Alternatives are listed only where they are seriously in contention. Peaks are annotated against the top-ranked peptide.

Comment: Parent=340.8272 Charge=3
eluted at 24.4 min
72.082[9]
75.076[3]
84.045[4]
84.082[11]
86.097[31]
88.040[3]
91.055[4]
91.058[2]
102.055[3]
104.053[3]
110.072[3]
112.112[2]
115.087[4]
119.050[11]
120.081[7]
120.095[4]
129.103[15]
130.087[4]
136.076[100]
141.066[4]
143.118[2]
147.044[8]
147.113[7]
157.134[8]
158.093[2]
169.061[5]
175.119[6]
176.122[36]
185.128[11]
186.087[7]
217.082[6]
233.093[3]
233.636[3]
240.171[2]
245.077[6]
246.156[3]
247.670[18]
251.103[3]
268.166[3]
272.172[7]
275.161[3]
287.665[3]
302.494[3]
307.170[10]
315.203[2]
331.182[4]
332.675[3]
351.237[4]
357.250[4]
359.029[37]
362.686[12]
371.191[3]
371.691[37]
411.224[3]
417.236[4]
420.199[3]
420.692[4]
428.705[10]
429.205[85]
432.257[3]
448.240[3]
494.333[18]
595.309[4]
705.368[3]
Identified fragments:
m/z 185.128: y1
m/z 351.237: y2
m/z 176.122: y2^2
m/z 233.636: y3^2
m/z 307.170: y4^2
m/z 371.691: y5^2
m/z 429.205: y6^2
m/z 362.686: y5-H2O^2
m/z 420.199: y6-H2O^2
m/z 420.692: y6-NH3^2
m/z 251.103: a2
m/z 217.082: int. DE-CO
m/z 245.077: int. DE
m/z 84.045: imm(E-H2O)
m/z 88.040: imm(D)
m/z 102.055: imm(E)
m/z 120.081: imm(F)
m/z 136.076: imm(Y)
Assignment: YDEFDR[Label:13C(6)15N(4)]R[Label:13C(6)15N(4)]
Confidence: confident
PTMs: a heavy SILAC label on R6 and a heavy SILAC label on R7; Chemical formula: C31[13C]12H61N5[15N]8O15; Monoisotopic mass: 1019.4575 Da; Backbone bonds with an ion: 6 of 6; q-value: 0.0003; From protein: U1 small nuclear ribonucleoprotein 70 kDa (snRNP-U1-70K, P17133); Residues: 299-305; Taxon: Drosophila melanogaster; Order taken from the database: none

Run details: The sample material stems from Drosophila melanogaster. Conditions of this sample: strain: S2R+; material: cells; silac mix: Hakai knockdown (heavy) vs lacZ control knockdown (light), forward. The protein sample was treated with trypsin for digestion. Spectra were recorded on Q Exactive Plus using HCD fragmentation.